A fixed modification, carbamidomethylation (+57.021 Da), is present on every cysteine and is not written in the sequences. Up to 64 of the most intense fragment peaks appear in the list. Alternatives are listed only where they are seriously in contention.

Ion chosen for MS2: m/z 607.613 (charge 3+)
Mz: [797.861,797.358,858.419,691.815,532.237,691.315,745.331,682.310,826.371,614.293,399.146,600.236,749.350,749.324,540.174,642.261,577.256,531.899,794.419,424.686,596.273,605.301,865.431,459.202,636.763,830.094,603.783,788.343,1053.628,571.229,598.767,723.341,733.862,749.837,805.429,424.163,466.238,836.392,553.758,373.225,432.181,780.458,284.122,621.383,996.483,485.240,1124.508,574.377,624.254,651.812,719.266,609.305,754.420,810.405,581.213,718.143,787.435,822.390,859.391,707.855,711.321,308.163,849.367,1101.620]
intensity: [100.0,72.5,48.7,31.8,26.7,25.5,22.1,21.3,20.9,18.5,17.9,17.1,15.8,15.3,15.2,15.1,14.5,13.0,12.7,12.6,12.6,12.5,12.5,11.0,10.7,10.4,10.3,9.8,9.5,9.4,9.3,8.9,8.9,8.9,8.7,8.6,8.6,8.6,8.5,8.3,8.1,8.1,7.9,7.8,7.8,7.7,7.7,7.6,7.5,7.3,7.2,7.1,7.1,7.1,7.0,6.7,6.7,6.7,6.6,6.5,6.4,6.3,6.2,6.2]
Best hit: NLPDADAEHLMEYFR
Certainty: very strong, 99%
Modifications: none
Share of listed intensity explained: 45%
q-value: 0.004
Measured neutral mass: 1819.817 Da
Order not shown by the fragments: N1-L2, P3-D4, A5-A7, E12-R15
Fragment annotation: b(3)-NH3 at 308.163, y(8)-H2O++ at 553.758, y(4)-H2O at 596.273, y(4) at 614.293, y(11)-H2O++ at 682.310, y(11)++ at 691.315, y(11)++ iso1 at 691.815, y(5) at 745.331, y(13)-H2O++ at 788.343, y(13)++ at 797.358, y(13)++ iso1 at 797.861, b(8) at 826.371, y(6) at 858.419, y(8) at 1124.508

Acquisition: Biological source: Adineta vaga. The sample: material: whole animal soluble protein extract. The digest was prepared with trypsin. Instrument | timsTOF Pro.